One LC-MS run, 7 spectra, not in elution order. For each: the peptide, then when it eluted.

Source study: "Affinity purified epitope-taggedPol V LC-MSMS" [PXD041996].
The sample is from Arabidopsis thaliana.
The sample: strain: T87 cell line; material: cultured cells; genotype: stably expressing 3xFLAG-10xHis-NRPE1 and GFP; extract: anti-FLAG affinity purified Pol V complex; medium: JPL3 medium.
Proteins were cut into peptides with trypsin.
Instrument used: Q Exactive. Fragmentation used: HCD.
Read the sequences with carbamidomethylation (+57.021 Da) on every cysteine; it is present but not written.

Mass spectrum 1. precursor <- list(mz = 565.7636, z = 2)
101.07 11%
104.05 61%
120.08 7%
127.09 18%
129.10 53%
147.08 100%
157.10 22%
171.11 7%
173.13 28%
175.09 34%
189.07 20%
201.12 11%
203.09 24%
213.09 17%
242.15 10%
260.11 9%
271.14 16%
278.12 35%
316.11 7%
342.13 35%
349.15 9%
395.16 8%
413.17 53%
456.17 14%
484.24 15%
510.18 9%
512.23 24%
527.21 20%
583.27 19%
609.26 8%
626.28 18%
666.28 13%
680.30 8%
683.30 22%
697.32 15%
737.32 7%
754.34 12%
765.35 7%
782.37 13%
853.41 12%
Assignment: GVNPDEAVAMGA
Posterior probability: 99%
Explained peaks: immonium M = 104.05, a2 = 129.10, y2 = 147.08, b2 = 157.10, internal AV = 171.11, internal AM-CO = 175.09, internal MG = 189.07, internal AM = 203.09, internal PD = 213.09, internal AVA = 242.15, y3-H2O = 260.11, b3 = 271.14, y3 = 278.12, internal DEA = 316.11, internal PDE = 342.13, y4 = 349.15, internal PDEA = 413.17, internal NPDE = 456.17, internal PDEAV = 512.23, internal PDEAVA = 583.27, b7-NH3 = 666.28, b7 = 683.30, b8-NH3 = 765.35, b8 = 782.37, b9 = 853.41
Eluted at 23.1 min

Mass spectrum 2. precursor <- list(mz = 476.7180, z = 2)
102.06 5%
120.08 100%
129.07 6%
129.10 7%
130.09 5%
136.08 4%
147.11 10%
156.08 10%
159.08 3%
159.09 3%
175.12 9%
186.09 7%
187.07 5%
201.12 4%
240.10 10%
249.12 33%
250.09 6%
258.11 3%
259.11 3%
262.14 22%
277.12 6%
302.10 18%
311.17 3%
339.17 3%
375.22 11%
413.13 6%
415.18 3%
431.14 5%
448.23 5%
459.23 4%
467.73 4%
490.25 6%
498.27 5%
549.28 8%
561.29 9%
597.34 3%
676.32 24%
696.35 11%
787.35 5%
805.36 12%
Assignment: FEDADIDK
Posterior probability: 99%
Explained peaks: immonium E = 102.06, immonium F = 120.08, y1-H2O = 129.10, y1-NH3 = 130.09, y1 = 147.11, internal DA-CO = 159.08, internal DA = 187.07, a2 = 249.12, b2-H2O = 259.11, y2 = 262.14, b2 = 277.12, internal DAD = 302.10, y3 = 375.22, internal DADI = 415.18, internal EDAD = 431.14, y4 = 490.25, y5 = 561.29, y6 = 676.32, y7-H2O = 787.35, y7 = 805.36
Eluted at 12.3 min

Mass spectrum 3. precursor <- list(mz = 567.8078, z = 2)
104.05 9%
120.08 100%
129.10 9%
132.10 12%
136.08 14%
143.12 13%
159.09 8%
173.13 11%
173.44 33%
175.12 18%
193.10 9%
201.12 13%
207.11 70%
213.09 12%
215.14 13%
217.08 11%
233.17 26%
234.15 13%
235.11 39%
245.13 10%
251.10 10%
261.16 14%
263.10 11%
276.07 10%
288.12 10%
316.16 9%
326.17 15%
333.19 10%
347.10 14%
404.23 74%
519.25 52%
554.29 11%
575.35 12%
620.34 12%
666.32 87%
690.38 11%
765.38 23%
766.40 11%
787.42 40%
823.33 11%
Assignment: SFLPDILDSK
Posterior probability: 99%
Explained peaks: immonium F = 120.08, y1-H2O = 129.10, a2 = 207.11, y2 = 234.15, b2 = 235.11, internal LPD = 326.17, internal PDILD = 554.29, y5 = 575.35, y6 = 690.38, y7 = 787.42
Eluted at 33.7 min

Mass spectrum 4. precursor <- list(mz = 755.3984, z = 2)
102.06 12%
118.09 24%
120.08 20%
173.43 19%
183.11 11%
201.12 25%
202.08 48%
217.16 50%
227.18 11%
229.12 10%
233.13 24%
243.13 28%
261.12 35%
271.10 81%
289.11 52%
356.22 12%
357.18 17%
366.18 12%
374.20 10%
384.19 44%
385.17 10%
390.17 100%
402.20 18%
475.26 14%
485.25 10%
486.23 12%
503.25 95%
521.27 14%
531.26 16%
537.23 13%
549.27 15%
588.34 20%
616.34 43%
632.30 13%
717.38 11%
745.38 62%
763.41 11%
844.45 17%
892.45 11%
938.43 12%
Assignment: SNSLFPYELLEVV
Posterior probability: 99%
Explained peaks: immonium E = 102.06, y1 = 118.09, immonium F = 120.08, b2 = 202.08, y2 = 217.16, a3 = 261.12, b3-H2O = 271.10, b3 = 289.11, internal ELL = 356.22, a4 = 374.20, b4-H2O = 384.19, b4-NH3 = 385.17, internal PYE = 390.17, b4 = 402.20, internal PYEL = 503.25, a5 = 521.27, b5-H2O = 531.26, internal FPYE = 537.23, b5 = 549.27, internal PYELL = 616.34, internal PYELLE = 745.38, b8 = 938.43
Eluted at 42.3 min

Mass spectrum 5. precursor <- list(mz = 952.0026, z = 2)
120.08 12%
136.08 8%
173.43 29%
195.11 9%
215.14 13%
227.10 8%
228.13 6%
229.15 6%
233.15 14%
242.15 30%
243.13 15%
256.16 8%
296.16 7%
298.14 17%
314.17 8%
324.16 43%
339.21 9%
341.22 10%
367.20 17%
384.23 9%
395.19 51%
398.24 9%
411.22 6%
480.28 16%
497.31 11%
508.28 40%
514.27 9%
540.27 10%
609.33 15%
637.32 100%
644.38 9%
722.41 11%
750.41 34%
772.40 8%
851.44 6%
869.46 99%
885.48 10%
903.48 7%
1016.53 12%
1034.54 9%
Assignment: IQVGVFSATMPPEALEIT
Posterior probability: 99%
Explained peaks: immonium F = 120.08, y2-H2O = 215.14, y2 = 233.15, b2 = 242.15, internal VGV = 256.16, internal EAL-H2O = 296.16, internal PEA = 298.14, internal EAL = 314.17, internal PPE = 324.16, b3 = 341.22, internal QVGV = 384.23, internal PPEA = 395.19, b4 = 398.24, internal PEAL = 411.22, b5-NH3 = 480.28, b5 = 497.31, internal PPEAL = 508.28, internal PEALE = 540.27, internal PPEALE = 637.32, b6 = 644.38, y7 = 772.40, y8-H2O = 851.44, y8 = 869.46, b9-H2O = 885.48, b9 = 903.48, b10-H2O = 1016.53, b10 = 1034.54
Eluted at 39.5 min

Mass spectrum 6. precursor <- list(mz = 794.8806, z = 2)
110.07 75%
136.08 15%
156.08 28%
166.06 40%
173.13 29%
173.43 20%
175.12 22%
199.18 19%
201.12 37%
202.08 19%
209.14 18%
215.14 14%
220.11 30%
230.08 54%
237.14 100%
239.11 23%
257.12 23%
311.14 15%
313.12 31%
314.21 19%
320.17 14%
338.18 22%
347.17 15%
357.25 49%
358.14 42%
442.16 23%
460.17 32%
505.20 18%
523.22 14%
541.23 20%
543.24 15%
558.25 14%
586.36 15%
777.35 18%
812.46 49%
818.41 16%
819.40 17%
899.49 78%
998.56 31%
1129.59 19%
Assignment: NDTEMVSPETQPIK
Posterior probability: 99%
Explained peaks: a2 = 202.08, b2 = 230.08, b3-H2O = 313.12, y3 = 357.25, b4-H2O = 442.16, b4 = 460.17, y5 = 586.36, y7 = 812.46, y8 = 899.49, y9 = 998.56, y10 = 1129.59
Eluted at 17.9 min

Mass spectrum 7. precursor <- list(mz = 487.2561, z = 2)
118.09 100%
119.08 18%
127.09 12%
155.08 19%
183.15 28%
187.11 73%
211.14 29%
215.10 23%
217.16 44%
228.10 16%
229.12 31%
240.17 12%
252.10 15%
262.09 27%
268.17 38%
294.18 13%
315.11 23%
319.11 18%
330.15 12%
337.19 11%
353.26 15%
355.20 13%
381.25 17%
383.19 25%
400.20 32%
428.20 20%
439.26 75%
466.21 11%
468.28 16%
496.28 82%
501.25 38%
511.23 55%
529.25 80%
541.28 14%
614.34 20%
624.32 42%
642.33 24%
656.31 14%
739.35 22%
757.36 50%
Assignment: TCGPLLDVV
Posterior probability: 99%
Explained peaks: y1 = 118.09, y2 = 217.16, b2 = 262.09, internal GPL = 268.17, internal CGP = 315.11, b3 = 319.11, internal GPLL = 381.25, internal CGPL = 428.20, internal PLLD = 439.26, a5 = 501.25, b5-H2O = 511.23, b5 = 529.25, a6 = 614.34, b6-H2O = 624.32, b6 = 642.33, b7-H2O = 739.35, b7 = 757.36
Eluted at 33.6 min